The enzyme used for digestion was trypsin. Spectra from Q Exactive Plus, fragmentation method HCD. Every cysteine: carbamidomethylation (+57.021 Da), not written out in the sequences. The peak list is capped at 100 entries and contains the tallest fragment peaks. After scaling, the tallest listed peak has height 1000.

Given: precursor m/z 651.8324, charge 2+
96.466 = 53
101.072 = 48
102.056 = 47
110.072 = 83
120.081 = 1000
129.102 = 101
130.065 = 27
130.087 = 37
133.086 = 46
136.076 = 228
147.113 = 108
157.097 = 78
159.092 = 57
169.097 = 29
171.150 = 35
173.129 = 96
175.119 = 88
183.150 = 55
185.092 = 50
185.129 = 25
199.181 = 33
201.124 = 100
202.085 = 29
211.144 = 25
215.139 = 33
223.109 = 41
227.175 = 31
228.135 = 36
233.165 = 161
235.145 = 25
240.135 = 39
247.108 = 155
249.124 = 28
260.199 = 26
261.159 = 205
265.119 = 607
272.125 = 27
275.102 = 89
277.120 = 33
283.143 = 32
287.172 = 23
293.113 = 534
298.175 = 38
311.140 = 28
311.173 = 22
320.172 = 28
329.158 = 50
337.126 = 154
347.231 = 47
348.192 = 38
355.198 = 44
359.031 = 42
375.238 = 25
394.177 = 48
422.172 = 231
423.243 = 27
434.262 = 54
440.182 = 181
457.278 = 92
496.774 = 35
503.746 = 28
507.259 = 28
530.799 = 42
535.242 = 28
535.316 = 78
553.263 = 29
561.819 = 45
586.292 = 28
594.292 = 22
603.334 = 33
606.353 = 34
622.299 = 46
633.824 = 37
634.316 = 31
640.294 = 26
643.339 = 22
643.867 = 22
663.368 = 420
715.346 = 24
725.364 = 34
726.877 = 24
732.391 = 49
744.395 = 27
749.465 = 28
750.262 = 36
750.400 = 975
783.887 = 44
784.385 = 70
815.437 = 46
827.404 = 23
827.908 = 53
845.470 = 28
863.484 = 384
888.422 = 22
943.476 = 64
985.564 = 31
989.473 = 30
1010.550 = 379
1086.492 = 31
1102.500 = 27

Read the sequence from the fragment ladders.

The precursor's neutral mass is 1301.650 Da, given m/z 651.8324 and charge 2+.

From the C-terminus, the y series, with water plus one proton (19.018) as its origin:
y1 147.113: +128.095 = K
y2 260.199: +113.086 = L/I
y3 347.231: +87.032 = S
y4 434.262: +87.031 = S
y5 535.316: +101.054 = T
y6 606.353: +71.037 = A
y7 663.368: +57.015 = G
y8 750.400: +87.032 = S
y9 863.484: +113.084 = L/I
y10 1010.550: +147.066 = F
Whole peptide (MH+) minus the last y ion: 292.11 = possibly E + Y

b series from the N-terminal end, starting value H+ (1.007):
b2 293.113: +292.106 = possibly E + Y
b3 440.182: +147.069 = F
b4 553.263: +113.081 = L/I
b5 640.294: +87.031 = S

The steps fix <292.106>FLSGATSSLK, where a mass stands for residues that they leave open. L is written for L/I.

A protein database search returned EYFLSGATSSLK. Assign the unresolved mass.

292.106: EY, 292.106 by calculation
Whole peptide: calculated 1301.650 Da, measured 1301.650.

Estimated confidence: confident
Fragment assignments: 102.056 is a1+; 120.081 is imm. F; 129.102 is y1-H2O+; 130.087 is y1-NH3+; 136.076 is imm. Y; 147.113 is y1+; 173.129 is int. LS-CO; 201.124 is int. LS; 233.165 is int. FL-CO; 260.199 is y2+; 261.159 is int. FL; 265.119 is a2+; 275.102 is b2-H2O+; 283.143 is int. YF-CO; 293.113 is b2+; 311.140 is int. YF; 347.231 is y3+; 348.192 is int. FLS; 422.172 is b3-H2O+; 423.243 is y9-H2O++; 434.262 is y4+; 440.182 is b3+; 496.774 is y10-H2O++; 535.316 is y5+; 553.263 is b4+; 606.353 is y6+; 640.294 is b5+; 663.368 is y7+; 732.391 is y8-H2O+; 750.400 is y8+; 845.470 is y9-H2O+; 863.484 is y9+; 1010.550 is y10+